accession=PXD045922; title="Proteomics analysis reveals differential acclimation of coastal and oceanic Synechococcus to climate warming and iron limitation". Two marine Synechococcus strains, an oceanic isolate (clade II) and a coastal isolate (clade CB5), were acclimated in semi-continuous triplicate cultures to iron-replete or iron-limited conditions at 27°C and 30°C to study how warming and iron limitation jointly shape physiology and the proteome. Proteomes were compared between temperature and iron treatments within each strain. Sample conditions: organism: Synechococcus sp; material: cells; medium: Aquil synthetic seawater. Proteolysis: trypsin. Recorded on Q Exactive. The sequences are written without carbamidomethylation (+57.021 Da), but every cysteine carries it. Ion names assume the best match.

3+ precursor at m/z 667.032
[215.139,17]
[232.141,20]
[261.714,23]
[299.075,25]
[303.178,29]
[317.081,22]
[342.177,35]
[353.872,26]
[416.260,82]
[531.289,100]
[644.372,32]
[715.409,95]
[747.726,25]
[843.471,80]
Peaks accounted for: [(232.141, "y2"), (303.178, "y3"), (416.260, "y4"), (531.289, "y5"), (644.372, "y6"), (715.409, "y7"), (843.471, "y8"), (342.177, "b3"), (215.139, "int. LT")]
Match: VNQIGSLTETLQAIDLAGR
Chance of being right: 90%
Mods: none
Explained intensity: 80%
Bond coverage: 8 of 18
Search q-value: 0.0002
Order not shown by the fragments: V1-Q3, I4-L11, G18-R19